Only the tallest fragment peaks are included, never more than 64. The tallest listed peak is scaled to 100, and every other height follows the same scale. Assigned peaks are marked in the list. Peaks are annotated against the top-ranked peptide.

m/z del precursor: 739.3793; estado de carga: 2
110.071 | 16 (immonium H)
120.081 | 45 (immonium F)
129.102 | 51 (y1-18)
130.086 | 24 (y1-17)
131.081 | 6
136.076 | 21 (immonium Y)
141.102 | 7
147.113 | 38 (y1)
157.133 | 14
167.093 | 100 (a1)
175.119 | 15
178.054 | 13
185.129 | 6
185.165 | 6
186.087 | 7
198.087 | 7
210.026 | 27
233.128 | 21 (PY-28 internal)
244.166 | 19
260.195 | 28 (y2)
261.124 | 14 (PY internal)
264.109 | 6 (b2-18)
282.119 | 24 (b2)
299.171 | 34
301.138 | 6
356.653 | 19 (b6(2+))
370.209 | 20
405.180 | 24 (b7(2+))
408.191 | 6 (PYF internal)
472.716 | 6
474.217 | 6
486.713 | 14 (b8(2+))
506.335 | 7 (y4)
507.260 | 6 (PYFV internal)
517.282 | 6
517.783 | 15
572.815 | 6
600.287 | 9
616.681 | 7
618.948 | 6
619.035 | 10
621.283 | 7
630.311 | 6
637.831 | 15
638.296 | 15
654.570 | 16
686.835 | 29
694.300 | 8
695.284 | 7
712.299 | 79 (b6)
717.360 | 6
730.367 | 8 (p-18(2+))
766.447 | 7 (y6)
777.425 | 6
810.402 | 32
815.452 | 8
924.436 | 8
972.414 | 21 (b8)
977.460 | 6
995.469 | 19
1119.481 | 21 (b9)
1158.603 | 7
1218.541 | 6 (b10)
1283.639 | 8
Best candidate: H[Carbamidomethyl]STSNQPYFVLK
Assignment confidence: 55%
Alternatives: [Carbamidomethyl]-HSTSNQPYFVLK (prob. 20%)
The fragments leave the site open.
Observed mass: 1476.744 Da

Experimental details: Proteolysis was carried out with trypsin. The instrument was Q Exactive HF, and the fragmentation method was HCD.